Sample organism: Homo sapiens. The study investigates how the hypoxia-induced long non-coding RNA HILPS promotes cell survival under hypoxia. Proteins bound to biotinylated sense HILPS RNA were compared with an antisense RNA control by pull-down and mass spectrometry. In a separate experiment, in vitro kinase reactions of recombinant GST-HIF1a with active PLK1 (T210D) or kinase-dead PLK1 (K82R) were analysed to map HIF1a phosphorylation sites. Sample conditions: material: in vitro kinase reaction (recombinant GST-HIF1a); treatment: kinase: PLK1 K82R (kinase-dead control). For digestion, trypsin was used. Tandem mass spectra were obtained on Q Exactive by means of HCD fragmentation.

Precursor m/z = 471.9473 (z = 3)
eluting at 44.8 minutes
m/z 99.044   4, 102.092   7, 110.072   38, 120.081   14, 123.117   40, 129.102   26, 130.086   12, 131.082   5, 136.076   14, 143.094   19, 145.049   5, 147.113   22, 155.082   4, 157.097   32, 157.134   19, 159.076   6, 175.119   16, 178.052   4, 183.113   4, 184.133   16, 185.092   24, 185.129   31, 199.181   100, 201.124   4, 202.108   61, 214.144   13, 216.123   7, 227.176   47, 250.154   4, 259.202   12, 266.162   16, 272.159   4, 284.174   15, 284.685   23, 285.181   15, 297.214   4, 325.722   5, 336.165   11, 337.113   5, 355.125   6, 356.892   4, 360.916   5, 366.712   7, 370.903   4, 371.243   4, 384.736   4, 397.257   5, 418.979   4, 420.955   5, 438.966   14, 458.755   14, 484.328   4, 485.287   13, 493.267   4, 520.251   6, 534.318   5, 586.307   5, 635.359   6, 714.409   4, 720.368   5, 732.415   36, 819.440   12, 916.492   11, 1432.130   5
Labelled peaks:
| m/z | ion |
|---|---|
| 147.113 | y1 |
| 284.174 | y2 |
| 397.257 | y3 |
| 534.318 | y4 |
| 635.359 | y5 |
| 732.415 | y6 |
| 366.712 | y6 2+ |
| 819.440 | y7 |
| 916.492 | y8 |
| 458.755 | y8 2+ |
| 227.176 | b2 |
| 129.102 | y1-H2O |
| 130.086 | y1-NH3 |
| 266.162 | y2-H2O |
| 714.409 | y6-H2O |
| 493.267 | y9-H2O 2+ |
| 199.181 | a2 |
| 272.159 | int(IAS) |
| 336.165 | int(PTH) |
| 520.251 | int(PSPTH) |
| 586.307 | int(PTHIH) |
| 110.072 | immonium H |
Hits:
- ILIASPSPTHIHK: 99%
Theoretical neutral mass: 1412.8140 Da
Mass error: +4.3 ppm
Intensity explained: 45%
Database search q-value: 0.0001
Protein: Hypoxia-inducible factor 1-alpha (HIF1A, Q16665)
Residues: 637-649
Protein's organism: Homo sapiens
Neutral mass: 1412.820 Da
Residues the ladder does not order: I3-S5